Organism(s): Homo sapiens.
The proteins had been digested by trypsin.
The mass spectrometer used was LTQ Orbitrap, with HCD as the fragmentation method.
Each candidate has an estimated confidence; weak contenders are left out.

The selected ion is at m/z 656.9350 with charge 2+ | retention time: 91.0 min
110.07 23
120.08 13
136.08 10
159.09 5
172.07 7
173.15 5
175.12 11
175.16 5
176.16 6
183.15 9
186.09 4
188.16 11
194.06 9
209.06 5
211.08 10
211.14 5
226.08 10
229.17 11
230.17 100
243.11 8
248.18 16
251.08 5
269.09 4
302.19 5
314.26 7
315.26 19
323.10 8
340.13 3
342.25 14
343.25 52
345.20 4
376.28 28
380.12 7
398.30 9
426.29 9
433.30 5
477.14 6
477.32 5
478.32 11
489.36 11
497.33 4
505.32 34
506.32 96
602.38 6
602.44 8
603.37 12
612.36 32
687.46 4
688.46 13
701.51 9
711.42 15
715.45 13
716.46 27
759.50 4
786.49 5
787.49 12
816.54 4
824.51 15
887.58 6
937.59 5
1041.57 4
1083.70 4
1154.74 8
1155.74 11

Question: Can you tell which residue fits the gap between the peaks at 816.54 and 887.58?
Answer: A residue mass of 71.04, that of alanine (A), matches the observed gap of 71.04.

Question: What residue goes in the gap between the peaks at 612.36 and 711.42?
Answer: The spacing comes out at 99.06. That corresponds to valine (V), residue mass 99.07.

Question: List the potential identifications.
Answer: [TMT6plex]-PVADVLIK[TMT6plex]
P(correct): 0.99

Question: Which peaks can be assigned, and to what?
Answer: 230.17 = tag ion | 612.36 = b_4+ | 376.28 = y_1+ | 711.42 = b_5+ | 824.51 = b_6+ | 489.36 = y_2+ | 398.30 = a_2+ | 426.29 = b_2+ | 701.51 = y_4+ | 602.44 = y_3+ | 887.58 = y_6+ | 937.59 = b_7+ | 497.33 = b_3+ | 816.54 = y_5+

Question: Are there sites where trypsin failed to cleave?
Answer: None present.